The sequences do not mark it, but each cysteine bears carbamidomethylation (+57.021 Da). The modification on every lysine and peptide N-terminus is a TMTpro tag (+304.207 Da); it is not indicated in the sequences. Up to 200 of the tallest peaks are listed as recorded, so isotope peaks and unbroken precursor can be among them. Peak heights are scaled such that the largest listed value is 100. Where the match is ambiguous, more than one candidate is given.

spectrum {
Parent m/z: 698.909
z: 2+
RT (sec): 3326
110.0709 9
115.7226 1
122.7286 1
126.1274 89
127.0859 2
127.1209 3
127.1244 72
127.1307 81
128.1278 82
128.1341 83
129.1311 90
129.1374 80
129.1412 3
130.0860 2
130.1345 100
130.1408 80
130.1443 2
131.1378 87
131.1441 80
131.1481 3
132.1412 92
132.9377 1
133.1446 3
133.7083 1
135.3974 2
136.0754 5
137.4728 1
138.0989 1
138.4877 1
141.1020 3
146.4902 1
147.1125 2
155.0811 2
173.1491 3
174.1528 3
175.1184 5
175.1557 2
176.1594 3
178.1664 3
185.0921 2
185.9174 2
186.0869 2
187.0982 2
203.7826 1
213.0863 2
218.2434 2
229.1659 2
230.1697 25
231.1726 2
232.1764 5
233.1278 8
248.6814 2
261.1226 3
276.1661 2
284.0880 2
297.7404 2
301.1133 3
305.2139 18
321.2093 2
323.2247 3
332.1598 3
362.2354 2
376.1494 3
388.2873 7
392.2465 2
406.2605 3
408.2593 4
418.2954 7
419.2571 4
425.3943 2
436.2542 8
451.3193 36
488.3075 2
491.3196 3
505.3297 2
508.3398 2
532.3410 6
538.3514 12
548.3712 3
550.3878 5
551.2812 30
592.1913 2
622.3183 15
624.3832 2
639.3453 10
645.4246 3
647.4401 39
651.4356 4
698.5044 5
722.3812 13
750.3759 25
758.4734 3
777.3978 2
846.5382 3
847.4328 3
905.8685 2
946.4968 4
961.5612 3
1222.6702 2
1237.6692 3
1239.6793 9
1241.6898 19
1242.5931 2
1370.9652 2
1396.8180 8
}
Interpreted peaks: y1 +K (451.3193) | y2 +V (550.3878) | y3 +P (647.4401) | y5 +AQ (846.5382) | y6 +D (961.5612) | b1 +M (436.2542) | b2 +D (551.2812) | b3 +A (622.3183) | b4 +Q (750.3759) | b5 +P (847.4328) | b6 +V (946.4968) | y4-NH3 (758.4734) | a1 (408.2593) | a4 (722.3812) | precursor (1396.8180) | whole tag (305.2139) | reporter ion (126.1274) | reporter ion (127.1209) | reporter ion (127.1244) | reporter ion (127.1307) | reporter ion (128.1278) | reporter ion (128.1341) | reporter ion (129.1311) | reporter ion (129.1374) | reporter ion (129.1412) | reporter ion (130.1345) | reporter ion (130.1408) | reporter ion (130.1443) | reporter ion (131.1378) | reporter ion (131.1441) | reporter ion (131.1481) | reporter ion (132.1412) | reporter ion (133.1446)
Hits: {"MDAQPVK": "99%"}
Calculated mass: 1395.8041 Da
Intensity explained: 83%
Protein: Deoxyhypusine synthase (Dhps, Q3TXU5)
Residues: 332-338
Measured neutral mass: 1395.803 Da
Residues the ladder does not order: none

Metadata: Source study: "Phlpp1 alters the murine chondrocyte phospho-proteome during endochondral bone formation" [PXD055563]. Material from Mus musculus was analysed. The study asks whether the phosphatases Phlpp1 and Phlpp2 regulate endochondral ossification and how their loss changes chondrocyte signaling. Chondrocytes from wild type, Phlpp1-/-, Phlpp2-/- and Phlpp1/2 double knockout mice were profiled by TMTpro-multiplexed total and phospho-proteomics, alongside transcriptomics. Recorded for this sample: material: chondrocytes; extract: total protein (unenriched); fraction: 05. Enzymatic digestion was performed using trypsin. Instrument | Orbitrap Fusion Lumos.